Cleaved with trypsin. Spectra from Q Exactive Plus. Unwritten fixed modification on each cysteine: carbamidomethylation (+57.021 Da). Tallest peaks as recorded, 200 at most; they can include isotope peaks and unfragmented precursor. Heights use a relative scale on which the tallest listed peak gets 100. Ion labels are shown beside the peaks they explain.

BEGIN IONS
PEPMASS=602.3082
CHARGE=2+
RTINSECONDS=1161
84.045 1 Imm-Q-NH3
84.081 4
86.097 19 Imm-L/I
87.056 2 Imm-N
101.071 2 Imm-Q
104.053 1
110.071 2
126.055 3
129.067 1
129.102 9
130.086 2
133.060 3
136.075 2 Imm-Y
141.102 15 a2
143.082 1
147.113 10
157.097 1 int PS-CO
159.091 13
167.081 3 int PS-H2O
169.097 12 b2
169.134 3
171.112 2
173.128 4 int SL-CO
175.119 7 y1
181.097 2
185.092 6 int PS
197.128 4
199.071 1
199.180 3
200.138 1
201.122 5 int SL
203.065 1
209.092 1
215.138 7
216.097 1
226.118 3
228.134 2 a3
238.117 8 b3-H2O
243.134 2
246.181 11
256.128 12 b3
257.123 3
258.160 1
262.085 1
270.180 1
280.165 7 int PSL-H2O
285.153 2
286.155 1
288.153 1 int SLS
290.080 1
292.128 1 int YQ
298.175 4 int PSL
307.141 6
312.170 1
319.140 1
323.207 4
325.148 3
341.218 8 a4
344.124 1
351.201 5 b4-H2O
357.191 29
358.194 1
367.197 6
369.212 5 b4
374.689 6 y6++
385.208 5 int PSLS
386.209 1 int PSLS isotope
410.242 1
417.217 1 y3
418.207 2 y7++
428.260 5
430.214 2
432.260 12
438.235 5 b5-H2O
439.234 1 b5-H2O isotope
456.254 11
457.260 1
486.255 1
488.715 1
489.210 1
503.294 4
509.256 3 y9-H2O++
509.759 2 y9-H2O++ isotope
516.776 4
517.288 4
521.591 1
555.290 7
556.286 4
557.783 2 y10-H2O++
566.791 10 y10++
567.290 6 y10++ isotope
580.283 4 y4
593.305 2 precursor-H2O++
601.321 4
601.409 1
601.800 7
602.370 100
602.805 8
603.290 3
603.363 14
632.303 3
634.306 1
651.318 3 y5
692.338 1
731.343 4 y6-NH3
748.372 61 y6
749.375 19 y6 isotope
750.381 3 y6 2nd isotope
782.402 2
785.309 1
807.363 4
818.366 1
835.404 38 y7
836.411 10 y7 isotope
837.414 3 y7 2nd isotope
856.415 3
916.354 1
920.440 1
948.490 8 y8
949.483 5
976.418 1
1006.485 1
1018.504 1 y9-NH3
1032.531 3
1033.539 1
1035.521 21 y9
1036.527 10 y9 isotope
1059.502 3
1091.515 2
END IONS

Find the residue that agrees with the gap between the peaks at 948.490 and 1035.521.
Measured gap 87.031 versus residue mass 87.032: a match to serine (S).

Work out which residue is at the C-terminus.
That is arginine (R).

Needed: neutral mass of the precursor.
1202.602 Da, where the mass equals 2 times (m/z − 1.00728).

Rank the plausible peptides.
APSLSPAYQNR
Confidence in the match: 0.99

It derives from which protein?
mitogen-activated protein kinase kinase (NEZAVI_LOCUS2251, A0A9P0H367), residues 338 to 348.

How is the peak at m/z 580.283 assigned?
Ion y4 is the peak at m/z 580.283: the last 4 residues (YQNR), charge 1+.

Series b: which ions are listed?
b2, b3 and b4.